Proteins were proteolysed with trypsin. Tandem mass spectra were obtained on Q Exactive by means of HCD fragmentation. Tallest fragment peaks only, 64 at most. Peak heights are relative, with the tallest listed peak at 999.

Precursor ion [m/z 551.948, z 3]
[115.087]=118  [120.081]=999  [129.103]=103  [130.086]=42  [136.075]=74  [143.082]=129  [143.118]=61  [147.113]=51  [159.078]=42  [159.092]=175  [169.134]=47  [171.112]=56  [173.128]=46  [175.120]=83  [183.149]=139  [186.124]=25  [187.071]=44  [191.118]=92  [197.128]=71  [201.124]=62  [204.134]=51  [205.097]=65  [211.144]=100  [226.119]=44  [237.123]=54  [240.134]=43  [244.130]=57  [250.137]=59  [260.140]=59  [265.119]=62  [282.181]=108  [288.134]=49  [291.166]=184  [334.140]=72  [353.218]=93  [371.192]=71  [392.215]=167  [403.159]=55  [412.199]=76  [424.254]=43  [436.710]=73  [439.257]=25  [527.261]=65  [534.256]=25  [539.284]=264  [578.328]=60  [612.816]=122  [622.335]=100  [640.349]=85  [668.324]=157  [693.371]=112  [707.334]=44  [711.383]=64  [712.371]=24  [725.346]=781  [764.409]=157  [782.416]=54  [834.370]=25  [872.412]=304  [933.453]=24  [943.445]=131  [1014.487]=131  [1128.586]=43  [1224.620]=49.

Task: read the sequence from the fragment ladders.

Precursor m/z 551.948 at 3+ works out to 1652.822 Da neutral mass.

Reading the y ions from the C-terminus, with water plus a proton (19.018) as the start:
y1 147.113: +128.095 = K
y2 204.134: +57.021 = G
y3 291.166: +87.032 = S
y4 392.215: +101.049 = T
y5 539.284: +147.069 = F
y6 668.324: +129.040 = E
y7 725.346: +57.022 = G
y8 872.412: +147.066 = F
y9 943.445: +71.033 = A
y10 1014.487: +71.042 = A
y12 1224.620: +210.133 = perhaps L/I + P (order unknown)
From the last y ion up to MH+: 429.21 = a gap of unknown composition

b series, read from the N-terminus, starting from a proton (1.007):
b2 143.082: +142.075 = a mass that would fit A + A
b3 244.130: +101.048 = T
b5 527.261: +283.131 = perhaps P + W (order unknown)
b6 640.349: +113.088 = L/I
b7 711.383: +71.034 = A
b8 782.416: +71.033 = A

Between the cleavages of b 244.130 and y 1224.620, by the precursor mass: 186.09 = W
Between the cleavages of b 527.261 and y 1224.620, by the precursor mass: 97.04 = P

The steps fix [142.075]TWPLAAFGEFTSGK, where a mass stands for residues that they leave open. Leu and Ile weigh the same, so both are written L.

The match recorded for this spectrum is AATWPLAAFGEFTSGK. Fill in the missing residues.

AA accounts for the 142.075 gap (calc. 142.074).
The peptide's calculated mass is 1652.820 Da.

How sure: very strong, 99%
Annotation: 120.081 = immonium F; 725.346 = y7; 872.412 = y8; 539.284 = y5; 291.166 = y3; 159.092 = immonium W; 392.215 = y4; 764.409 = b8-H2O; 668.324 = y6; 183.149 = PL-CO internal; 943.445 = y9; 1014.487 = y10; 143.082 = b2; 612.816 = y12(2+); 115.087 = a2; 693.371 = b7-H2O; 282.181 = PLA internal; 129.103 = y1-H2O; 211.144 = PL internal; 622.335 = b6-H2O; 353.218 = PLAA internal; 640.349 = b6; 412.199 = b4-H2O; 436.710 = y8(2+); 334.140 = FGE internal; 205.097 = FG internal; 527.261 = b5; 711.383 = b7; 260.140 = TW-CO internal; 244.130 = b3; 782.416 = b8; 204.134 = y2; 147.113 = y1; 288.134 = TW internal; 1224.620 = y12; 187.071 = GE internal; 707.334 = y7-H2O; 226.119 = b3-H2O; 130.086 = y1-NH3; 159.078 = GE-CO internal; 186.124 = y2-H2O